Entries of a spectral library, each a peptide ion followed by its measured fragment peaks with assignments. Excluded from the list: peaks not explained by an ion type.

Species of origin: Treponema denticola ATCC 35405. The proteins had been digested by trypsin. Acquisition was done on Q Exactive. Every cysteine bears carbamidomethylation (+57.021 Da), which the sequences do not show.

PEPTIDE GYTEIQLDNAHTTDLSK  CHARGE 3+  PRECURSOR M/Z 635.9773
- m/z=136.076 | intensity=100 | assignment=immonium Y
- m/z=193.097 | intensity=85 | assignment=a2
- m/z=129.102 | intensity=41 | assignment=y1-H2O
- m/z=231.098 | intensity=35 | assignment=int. TE
- m/z=147.113 | intensity=29 | assignment=y1
- m/z=234.145 | intensity=22 | assignment=y2
- m/z=203.103 | intensity=21 | assignment=int. TT
- m/z=221.092 | intensity=20 | assignment=b2
- m/z=130.086 | intensity=20 | assignment=y1-NH3
- m/z=242.150 | intensity=17 | assignment=int. IQ
- m/z=304.129 | intensity=17 | assignment=b3-H2O
- m/z=664.352 | intensity=15 | assignment=y6
- m/z=215.139 | intensity=14 | assignment=int. EI-CO
- m/z=663.323 | intensity=14 | assignment=y12-NH3^2
- m/z=801.411 | intensity=12 | assignment=y7
- m/z=1101.519 | intensity=11 | assignment=y10
- m/z=213.087 | intensity=11 | assignment=int. TE-H2O
- m/z=347.229 | intensity=10 | assignment=y3
- m/z=225.123 | intensity=10 | assignment=int. EI-H2O
- m/z=322.140 | intensity=10 | assignment=b3
- m/z=1214.604 | intensity=9 | assignment=y11
- m/z=433.171 | intensity=9 | assignment=b4-H2O
- m/z=216.134 | intensity=8 | assignment=y2-H2O
- m/z=173.129 | intensity=7 | assignment=int. LS-CO
- m/z=185.092 | intensity=7 | assignment=int. TT-H2O
- m/z=563.305 | intensity=7 | assignment=y5
- m/z=607.807 | intensity=7 | assignment=y11^2
- m/z=214.155 | intensity=6 | assignment=int. IQ-CO
- m/z=551.261 | intensity=6 | assignment=y10^2
- m/z=986.488 | intensity=6 | assignment=y9
- m/z=243.133 | intensity=6 | assignment=int. EI
- m/z=455.186 | intensity=6 | assignment=int. HTTD
- m/z=201.123 | intensity=5 | assignment=int. LS
- m/z=662.828 | intensity=5 | assignment=y12-H2O^2
- m/z=872.446 | intensity=5 | assignment=y8
- m/z=462.260 | intensity=4 | assignment=y4
- m/z=344.183 | intensity=4 | assignment=int. TEI
- m/z=239.115 | intensity=4 | assignment=int. HT
- m/z=783.404 | intensity=4 | assignment=y7-H2O
- m/z=230.078 | intensity=3 | assignment=int. DN
- m/z=247.108 | intensity=3 | assignment=int. YT-H2O
- m/z=265.118 | intensity=3 | assignment=int. YT
- m/z=229.118 | intensity=3 | assignment=int. LD
- m/z=318.128 | intensity=3 | assignment=int. TTD
- m/z=546.257 | intensity=3 | assignment=b5-H2O
- m/z=326.171 | intensity=3 | assignment=int. TEI-H2O
- m/z=401.209 | intensity=3 | assignment=y7^2
- m/z=294.145 | intensity=3 | assignment=a3
Certainty: near certain

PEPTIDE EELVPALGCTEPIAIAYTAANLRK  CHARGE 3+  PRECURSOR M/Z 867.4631
- m/z=259.092 | intensity=100 | assignment=b2
- m/z=1401.821 | intensity=45 | assignment=y13
- m/z=372.176 | intensity=43 | assignment=b3
- m/z=169.097 | intensity=34 | assignment=int. PA
- m/z=1007.563 | intensity=29 | assignment=y9
- m/z=231.097 | intensity=23 | assignment=a2
- m/z=354.166 | intensity=23 | assignment=b3-H2O
- m/z=241.082 | intensity=22 | assignment=b2-H2O
- m/z=282.181 | intensity=20 | assignment=int. PAL
- m/z=936.525 | intensity=18 | assignment=y8
- m/z=1191.684 | intensity=17 | assignment=y11
- m/z=773.463 | intensity=16 | assignment=y7
- m/z=141.102 | intensity=15 | assignment=int. PA-CO
- m/z=1120.648 | intensity=14 | assignment=y10
- m/z=136.076 | intensity=13 | assignment=immonium Y
- m/z=672.414 | intensity=11 | assignment=y6
- m/z=183.149 | intensity=9 | assignment=int. PI-CO
- m/z=601.377 | intensity=9 | assignment=y5
- m/z=339.202 | intensity=8 | assignment=int. PALG
- m/z=129.102 | intensity=7 | assignment=y1-H2O
- m/z=471.242 | intensity=7 | assignment=b4
- m/z=1530.861 | intensity=7 | assignment=y14
- m/z=1631.916 | intensity=6 | assignment=y15
- m/z=499.233 | intensity=6 | assignment=int. PALGC
- m/z=211.144 | intensity=6 | assignment=int. PI
- m/z=1065.575 | intensity=5 | assignment=y20^2
- m/z=1848.964 | intensity=5 | assignment=y17
- m/z=200.139 | intensity=5 | assignment=y3-NH3^2
- m/z=218.059 | intensity=4 | assignment=int. GC
- m/z=228.134 | intensity=4 | assignment=int. NL
- m/z=185.128 | intensity=4 | assignment=int. AL
- m/z=530.342 | intensity=4 | assignment=y4
- m/z=147.113 | intensity=4 | assignment=y1
- m/z=133.043 | intensity=4 | assignment=immonium C(cam)
- m/z=1384.798 | intensity=4 | assignment=y13-NH3
- m/z=1304.771 | intensity=3 | assignment=y12
- m/z=443.251 | intensity=3 | assignment=a4
- m/z=395.268 | intensity=3 | assignment=int. PIAI
- m/z=331.142 | intensity=3 | assignment=int. LGC
- m/z=243.133 | intensity=3 | assignment=int. EL
- m/z=197.129 | intensity=3 | assignment=int. VP
- m/z=157.133 | intensity=3 | assignment=int. AL-CO
- m/z=303.213 | intensity=3 | assignment=y2
- m/z=416.299 | intensity=3 | assignment=y3
- m/z=600.279 | intensity=3 | assignment=int. PALGCT
- m/z=268.165 | intensity=3 | assignment=int. VPA
- m/z=990.540 | intensity=3 | assignment=y9-NH3
- m/z=1791.940 | intensity=2 | assignment=y16
- m/z=227.102 | intensity=2 | assignment=int. EP
- m/z=448.148 | intensity=2 | assignment=int. GCTE
- m/z=301.096 | intensity=2 | assignment=int. GCT-H2O
- m/z=215.139 | intensity=2 | assignment=int. EL-CO
- m/z=319.107 | intensity=2 | assignment=int. GCT
- m/z=411.223 | intensity=2 | assignment=int. EPIA
- m/z=130.086 | intensity=2 | assignment=y1-NH3
- m/z=453.235 | intensity=2 | assignment=b4-H2O
- m/z=235.107 | intensity=2 | assignment=int. AY
- m/z=344.181 | intensity=2 | assignment=a3
Certainty: near certain